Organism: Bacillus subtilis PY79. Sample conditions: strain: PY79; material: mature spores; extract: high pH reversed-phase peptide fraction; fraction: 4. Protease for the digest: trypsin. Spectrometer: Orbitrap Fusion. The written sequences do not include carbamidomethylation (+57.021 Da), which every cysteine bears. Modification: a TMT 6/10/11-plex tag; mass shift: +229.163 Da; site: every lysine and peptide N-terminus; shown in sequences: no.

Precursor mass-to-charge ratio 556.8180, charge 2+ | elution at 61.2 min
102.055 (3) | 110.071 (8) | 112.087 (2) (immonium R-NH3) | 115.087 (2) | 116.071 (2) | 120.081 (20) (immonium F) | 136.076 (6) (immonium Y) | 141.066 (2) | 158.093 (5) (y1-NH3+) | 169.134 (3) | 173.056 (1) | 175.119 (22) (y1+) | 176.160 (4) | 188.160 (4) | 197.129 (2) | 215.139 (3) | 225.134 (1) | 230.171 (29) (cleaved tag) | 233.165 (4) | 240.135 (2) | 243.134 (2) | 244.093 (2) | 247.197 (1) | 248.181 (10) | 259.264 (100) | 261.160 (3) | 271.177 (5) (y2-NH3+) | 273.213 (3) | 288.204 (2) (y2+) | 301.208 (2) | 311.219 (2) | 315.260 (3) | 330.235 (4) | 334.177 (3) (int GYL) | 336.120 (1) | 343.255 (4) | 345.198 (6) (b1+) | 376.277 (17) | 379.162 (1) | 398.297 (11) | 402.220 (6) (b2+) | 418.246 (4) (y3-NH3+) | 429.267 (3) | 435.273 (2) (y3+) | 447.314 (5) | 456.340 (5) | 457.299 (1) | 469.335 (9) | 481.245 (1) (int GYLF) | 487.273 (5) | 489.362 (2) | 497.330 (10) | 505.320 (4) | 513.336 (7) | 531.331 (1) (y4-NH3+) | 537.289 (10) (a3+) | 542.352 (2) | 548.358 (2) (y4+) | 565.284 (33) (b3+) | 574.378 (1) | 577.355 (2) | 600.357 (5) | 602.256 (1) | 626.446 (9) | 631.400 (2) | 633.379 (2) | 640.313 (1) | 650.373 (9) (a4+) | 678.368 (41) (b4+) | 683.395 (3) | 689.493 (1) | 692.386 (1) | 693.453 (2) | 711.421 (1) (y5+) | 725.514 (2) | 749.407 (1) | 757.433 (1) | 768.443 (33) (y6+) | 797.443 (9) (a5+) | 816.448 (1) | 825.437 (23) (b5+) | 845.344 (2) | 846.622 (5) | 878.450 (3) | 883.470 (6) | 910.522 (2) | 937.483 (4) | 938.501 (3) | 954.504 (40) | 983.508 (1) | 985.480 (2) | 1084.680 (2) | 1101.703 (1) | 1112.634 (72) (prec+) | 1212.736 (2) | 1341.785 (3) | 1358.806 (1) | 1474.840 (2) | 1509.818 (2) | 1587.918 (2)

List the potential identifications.
DGYLFLR
Chance of being right: 99%